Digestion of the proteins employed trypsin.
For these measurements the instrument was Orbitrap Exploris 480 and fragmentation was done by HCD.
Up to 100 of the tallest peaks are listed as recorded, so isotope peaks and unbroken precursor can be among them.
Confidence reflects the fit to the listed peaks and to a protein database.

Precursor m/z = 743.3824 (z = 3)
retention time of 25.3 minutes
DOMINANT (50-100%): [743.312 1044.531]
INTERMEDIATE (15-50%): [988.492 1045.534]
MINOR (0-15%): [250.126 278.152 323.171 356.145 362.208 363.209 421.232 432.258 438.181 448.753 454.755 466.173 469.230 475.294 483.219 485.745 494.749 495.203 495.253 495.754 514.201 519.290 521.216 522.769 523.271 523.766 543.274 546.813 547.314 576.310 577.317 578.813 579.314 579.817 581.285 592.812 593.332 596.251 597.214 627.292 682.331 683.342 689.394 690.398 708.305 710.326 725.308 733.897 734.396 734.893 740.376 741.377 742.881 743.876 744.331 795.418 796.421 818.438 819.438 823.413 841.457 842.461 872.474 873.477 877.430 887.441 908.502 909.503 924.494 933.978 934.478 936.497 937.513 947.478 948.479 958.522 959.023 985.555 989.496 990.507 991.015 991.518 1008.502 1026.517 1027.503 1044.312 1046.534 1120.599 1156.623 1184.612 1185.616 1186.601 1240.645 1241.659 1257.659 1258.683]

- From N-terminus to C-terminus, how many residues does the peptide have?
  20 residues long.

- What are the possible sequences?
  TFLITHQM(+15.99)PVPEELGSGTVR, 0.99

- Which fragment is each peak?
  * 432.258 = y4
* 519.290 = y5
* 576.310 = y6
* 689.394 = y7
* 818.438 = y8
* 947.478 = y9
* 1044.531 = y10
* 522.769 = y10^2
* 1240.645 = y12
* 877.430 = y16^2
* 933.978 = y17^2
* 362.208 = b3
* 475.294 = b4
* 841.457 = b7
* 421.232 = b7^2
* 988.492 = b8
* 494.749 = b8^2
* 543.274 = b9^2
* 1184.612 = b10
* 592.812 = b10^2
* 1026.517 = y10-H2O
* 924.494 = b8-CH4SO
* 485.745 = b8-H2O^2
* 1156.623 = a10
* 356.145 = internal PEE
* 469.230 = internal PEEL
* 363.209 = b3 iso1
* 495.253 = b8^2 iso1
* 495.754 = b8^2 iso2
* 523.271 = y10^2 iso1
* 577.317 = y6 iso1
* 690.398 = y7 iso1
* 819.438 = y8 iso1
* 842.461 = b7 iso1
* 934.478 = y17^2 iso1
* 948.479 = y9 iso1
* 989.496 = b8 iso1
* 990.507 = b8 iso2
* 991.518 = b8 iso3
* 1045.534 = y10 iso1
* 1046.534 = y10 iso2
* 1185.616 = b10 iso1
* 1241.659 = y12 iso1

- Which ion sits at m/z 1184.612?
  The peak at m/z 1184.612 belongs to b10, i.e. the first 10 residues (TFLITHQMPV), charge 1+.

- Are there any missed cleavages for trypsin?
  Missed cleavages: none.

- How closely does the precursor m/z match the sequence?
  Using the theoretical m/z of 743.3842, one obtains an error of -2.4 ppm.

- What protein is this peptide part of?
  DNA-binding response regulator (MXAN_1093, Q1DDC0), residues 58 to 77.